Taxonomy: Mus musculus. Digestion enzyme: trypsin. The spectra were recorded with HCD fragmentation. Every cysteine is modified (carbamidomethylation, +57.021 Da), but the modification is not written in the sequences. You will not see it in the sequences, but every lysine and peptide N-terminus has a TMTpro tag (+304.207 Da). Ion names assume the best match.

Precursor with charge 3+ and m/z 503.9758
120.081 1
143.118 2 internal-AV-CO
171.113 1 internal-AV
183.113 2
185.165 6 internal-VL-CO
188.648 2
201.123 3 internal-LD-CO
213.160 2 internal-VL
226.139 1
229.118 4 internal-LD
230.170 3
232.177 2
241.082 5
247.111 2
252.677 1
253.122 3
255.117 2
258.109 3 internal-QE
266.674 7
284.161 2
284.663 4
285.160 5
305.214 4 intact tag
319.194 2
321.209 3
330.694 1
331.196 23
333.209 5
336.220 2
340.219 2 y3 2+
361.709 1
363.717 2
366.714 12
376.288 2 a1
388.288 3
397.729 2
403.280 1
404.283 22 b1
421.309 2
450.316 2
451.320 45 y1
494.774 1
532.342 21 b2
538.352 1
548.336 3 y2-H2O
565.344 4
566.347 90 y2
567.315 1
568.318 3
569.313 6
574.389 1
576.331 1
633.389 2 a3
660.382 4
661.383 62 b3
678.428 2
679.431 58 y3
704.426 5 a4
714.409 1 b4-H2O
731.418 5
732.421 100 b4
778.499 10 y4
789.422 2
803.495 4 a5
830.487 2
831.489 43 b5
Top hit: VQEAVLDK - 99%
PTMs: only the fixed ones
Cleavages seen: 7 of 7
Protein: Golgi phosphoprotein 3 (Golph3, Q9CRA5)
Position in protein: 217-224
Taxon: Mus musculus
Precursor neutral mass: 1508.906 Da
Order not fixed by the main ion series: none